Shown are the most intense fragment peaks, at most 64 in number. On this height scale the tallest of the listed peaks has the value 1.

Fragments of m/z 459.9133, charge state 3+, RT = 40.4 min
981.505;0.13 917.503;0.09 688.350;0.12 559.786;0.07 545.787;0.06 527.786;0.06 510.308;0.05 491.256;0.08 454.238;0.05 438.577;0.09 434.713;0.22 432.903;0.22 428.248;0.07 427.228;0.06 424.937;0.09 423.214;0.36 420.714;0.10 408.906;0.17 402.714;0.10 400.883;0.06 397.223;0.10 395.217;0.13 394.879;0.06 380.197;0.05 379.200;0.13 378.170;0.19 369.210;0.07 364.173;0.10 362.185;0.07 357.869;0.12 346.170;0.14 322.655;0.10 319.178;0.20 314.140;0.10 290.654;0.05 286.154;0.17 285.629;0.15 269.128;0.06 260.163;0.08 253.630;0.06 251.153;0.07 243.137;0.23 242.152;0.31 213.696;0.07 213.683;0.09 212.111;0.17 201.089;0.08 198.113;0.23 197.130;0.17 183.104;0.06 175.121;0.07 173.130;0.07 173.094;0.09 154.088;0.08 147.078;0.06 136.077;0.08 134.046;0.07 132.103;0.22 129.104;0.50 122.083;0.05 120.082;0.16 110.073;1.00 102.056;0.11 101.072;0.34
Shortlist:
1. REHM(+15.99)GQLLHQL (confidence 99%)
Monoisotopic mass: 1376.6983 Da
Bonds covered: 9 of 10
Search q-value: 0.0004
Protein: Eukaryotic translation initiation factor 4 gamma 1 (EIF4G1, Q04637)
Position in protein: 1294-1304
Protein's organism: Homo sapiens
Measured neutral mass: 1376.718 Da
Ion assignments: 110.07 is Imm-H, 423.21 is b3, 101.07 is Imm-Q, 242.15 is y2-H2O, 243.14 is y2-NH3, 132.10 is y1, 434.71 is b7 2+, 319.18 is y8 3+, 378.17 is b6 2+, 286.15 is b2, 212.11 is b3 2+, 285.63 is b4 2+, 395.22 is a3, 981.51 is b8, 102.06 is Imm-E, 397.22 is y3, 314.14 is b5 2+, 438.58 is parent-CH4SO 3+, 917.50 is b8-CH4SO, 260.16 is y2, 491.26 is b8 2+, 559.79 is b9 2+, 251.15 is internal LH, 269.13 is b2-NH3, 454.24 is parent-NH3 3+, 380.20 is y3-NH3, 510.31 is y4

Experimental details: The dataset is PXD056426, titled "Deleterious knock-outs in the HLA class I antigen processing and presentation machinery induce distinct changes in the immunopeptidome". The sample is from Homo sapiens. Recorded for this sample: strain: HAP1; material: cultured cells; extract: HLA class I immunopeptides (W6/32 immunoprecipitation). Sample preparation did not include digestion with a protease. Acquired on Q Exactive HF with HCD.